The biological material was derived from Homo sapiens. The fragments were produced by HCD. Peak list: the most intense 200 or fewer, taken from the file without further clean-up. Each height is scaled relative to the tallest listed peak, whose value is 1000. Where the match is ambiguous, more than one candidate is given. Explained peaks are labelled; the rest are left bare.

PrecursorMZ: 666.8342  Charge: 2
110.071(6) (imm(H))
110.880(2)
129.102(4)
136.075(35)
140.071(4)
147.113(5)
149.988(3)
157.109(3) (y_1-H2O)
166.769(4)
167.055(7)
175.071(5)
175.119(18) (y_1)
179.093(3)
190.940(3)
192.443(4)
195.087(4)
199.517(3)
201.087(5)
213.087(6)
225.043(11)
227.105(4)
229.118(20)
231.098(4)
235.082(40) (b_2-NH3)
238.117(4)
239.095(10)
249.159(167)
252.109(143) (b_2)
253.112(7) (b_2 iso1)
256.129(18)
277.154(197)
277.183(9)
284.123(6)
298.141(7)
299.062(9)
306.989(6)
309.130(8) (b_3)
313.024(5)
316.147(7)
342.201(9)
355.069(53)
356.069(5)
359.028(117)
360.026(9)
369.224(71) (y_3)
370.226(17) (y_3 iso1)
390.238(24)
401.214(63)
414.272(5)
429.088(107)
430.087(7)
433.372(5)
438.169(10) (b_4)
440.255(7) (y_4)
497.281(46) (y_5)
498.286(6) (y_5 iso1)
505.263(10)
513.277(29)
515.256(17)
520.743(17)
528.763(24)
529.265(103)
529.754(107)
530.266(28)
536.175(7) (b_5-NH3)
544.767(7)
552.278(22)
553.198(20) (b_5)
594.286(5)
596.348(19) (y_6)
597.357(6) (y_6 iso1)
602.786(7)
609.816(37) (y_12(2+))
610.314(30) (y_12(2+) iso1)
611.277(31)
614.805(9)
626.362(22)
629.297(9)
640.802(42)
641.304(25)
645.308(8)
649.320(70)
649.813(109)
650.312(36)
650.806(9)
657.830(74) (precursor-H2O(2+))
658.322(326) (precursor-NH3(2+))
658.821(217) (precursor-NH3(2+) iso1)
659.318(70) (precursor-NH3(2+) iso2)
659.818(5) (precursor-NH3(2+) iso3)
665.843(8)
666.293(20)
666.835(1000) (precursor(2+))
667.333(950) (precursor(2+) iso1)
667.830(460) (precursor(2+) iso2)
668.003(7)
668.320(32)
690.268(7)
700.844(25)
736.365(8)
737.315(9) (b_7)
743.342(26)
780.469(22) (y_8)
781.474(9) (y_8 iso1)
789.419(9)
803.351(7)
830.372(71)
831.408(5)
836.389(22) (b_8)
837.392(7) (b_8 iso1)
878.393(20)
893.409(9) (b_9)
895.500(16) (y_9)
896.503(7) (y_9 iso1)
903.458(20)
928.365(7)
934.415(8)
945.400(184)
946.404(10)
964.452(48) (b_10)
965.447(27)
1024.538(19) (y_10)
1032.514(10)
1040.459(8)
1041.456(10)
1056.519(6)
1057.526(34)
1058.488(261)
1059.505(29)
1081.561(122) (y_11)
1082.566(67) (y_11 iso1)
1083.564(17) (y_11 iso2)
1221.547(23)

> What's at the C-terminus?
R, that is, arginine.

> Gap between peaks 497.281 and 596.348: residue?
Measured gap 99.067 versus residue mass 99.068: a match to valine (V).

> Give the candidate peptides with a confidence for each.
NHGEDLAVGAPPR
Certainty: 99%

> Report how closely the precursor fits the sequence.
Since the calculated m/z is 666.8364, the error works out to -3.3 ppm.